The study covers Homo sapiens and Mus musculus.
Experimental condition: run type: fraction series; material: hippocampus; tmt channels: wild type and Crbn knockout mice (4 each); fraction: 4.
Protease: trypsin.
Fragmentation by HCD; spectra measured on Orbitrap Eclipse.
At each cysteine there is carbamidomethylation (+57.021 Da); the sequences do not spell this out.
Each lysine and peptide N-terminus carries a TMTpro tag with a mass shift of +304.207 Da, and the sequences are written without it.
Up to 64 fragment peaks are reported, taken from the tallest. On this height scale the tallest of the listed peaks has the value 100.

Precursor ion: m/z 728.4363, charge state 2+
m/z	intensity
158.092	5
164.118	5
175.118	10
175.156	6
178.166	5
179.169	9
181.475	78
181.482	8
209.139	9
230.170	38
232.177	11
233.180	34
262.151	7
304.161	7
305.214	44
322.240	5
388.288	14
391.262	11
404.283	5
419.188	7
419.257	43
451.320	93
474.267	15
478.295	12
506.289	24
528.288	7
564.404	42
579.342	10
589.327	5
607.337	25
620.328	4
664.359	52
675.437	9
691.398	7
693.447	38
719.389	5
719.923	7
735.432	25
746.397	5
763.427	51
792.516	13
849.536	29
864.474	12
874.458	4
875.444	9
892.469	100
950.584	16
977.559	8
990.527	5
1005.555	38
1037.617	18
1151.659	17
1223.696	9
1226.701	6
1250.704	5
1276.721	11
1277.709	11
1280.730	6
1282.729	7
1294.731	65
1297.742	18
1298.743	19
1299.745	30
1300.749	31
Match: NSTGVEIK
P(correct): 99%
PTMs: only the fixed ones | Calculated monoisotopic mass: 1454.8590 Da | Error: -0.6 ppm | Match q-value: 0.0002 | Measured neutral mass: 1454.858 Da | Order not fixed by the main ion series: none
Explained peaks:
158.092	5	?
164.118	5	?
175.118	10	?
175.156	6	?
178.166	5	?
179.169	9	?
181.475	78	?
181.482	8	?
209.139	9	?
230.170	38	?
232.177	11	?
233.180	34	?
262.151	7	?
304.161	7	?
305.214	44	intact tag
322.240	5	?
388.288	14	?
391.262	11	a1
404.283	5	?
419.188	7	?
419.257	43	b1
451.320	93	y1
474.267	15	?
478.295	12	a2
506.289	24	b2
528.288	7	?
564.404	42	y2
579.342	10	a3
589.327	5	b3-H2O
607.337	25	b3
620.328	4	?
664.359	52	b4
675.437	9	y3-H2O
691.398	7	?
693.447	38	y3
719.389	5	?
719.923	7	prec-NH3^2
735.432	25	a5
746.397	5	b5-NH3
763.427	51	b5
792.516	13	y4
849.536	29	y5
864.474	12	a6
874.458	4	b6-H2O
875.444	9	b6-NH3
892.469	100	b6
950.584	16	y6
977.559	8	a7
990.527	5	?
1005.555	38	b7
1037.617	18	y7
1151.659	17	?
1223.696	9	?
1226.701	6	?
1250.704	5	?
1276.721	11	?
1277.709	11	?
1280.730	6	?
1282.729	7	?
1294.731	65	?
1297.742	18	?
1298.743	19	?
1299.745	30	?
1300.749	31	?